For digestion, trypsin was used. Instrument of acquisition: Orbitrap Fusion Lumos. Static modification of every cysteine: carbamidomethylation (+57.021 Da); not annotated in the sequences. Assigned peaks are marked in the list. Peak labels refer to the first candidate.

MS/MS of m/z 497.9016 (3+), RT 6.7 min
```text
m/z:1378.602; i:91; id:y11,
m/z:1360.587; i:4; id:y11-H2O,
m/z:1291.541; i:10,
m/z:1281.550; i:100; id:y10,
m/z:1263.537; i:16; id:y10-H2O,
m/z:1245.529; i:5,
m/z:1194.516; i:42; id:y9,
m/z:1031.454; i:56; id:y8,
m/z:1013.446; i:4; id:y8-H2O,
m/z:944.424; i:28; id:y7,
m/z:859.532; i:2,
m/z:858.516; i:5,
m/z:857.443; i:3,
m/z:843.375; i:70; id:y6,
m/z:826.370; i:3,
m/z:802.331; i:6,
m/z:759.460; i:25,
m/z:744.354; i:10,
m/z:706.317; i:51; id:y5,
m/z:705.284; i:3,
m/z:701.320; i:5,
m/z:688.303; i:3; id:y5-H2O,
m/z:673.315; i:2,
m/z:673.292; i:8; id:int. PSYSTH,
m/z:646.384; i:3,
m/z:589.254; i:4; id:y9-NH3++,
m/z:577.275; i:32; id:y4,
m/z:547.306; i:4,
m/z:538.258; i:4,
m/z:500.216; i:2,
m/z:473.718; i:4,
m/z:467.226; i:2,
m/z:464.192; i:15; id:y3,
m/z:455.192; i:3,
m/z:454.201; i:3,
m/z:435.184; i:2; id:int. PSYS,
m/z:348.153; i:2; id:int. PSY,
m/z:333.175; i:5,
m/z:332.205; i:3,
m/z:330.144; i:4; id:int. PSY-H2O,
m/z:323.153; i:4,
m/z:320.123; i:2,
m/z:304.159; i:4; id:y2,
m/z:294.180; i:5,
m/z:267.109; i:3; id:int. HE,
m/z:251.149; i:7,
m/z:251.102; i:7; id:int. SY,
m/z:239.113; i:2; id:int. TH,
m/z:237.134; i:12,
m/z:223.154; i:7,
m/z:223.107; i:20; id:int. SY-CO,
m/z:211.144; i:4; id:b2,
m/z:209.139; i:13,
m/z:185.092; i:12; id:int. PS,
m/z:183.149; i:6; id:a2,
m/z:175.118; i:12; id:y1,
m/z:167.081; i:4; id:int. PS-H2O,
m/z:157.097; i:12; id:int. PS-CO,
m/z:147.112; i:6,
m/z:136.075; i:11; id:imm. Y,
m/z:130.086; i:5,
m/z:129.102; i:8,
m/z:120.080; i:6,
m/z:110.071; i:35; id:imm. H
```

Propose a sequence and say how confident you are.
LPSYSTHELCER 99%

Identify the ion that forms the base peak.
The ion y10 accounts for m/z 1281.550: the last 10 residues (SYSTHELCER), charge 1+.

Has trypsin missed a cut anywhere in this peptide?
There are none.

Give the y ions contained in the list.
y1, y2, y3, y4, y5, y6, y7, y8, y9, y10 and y11.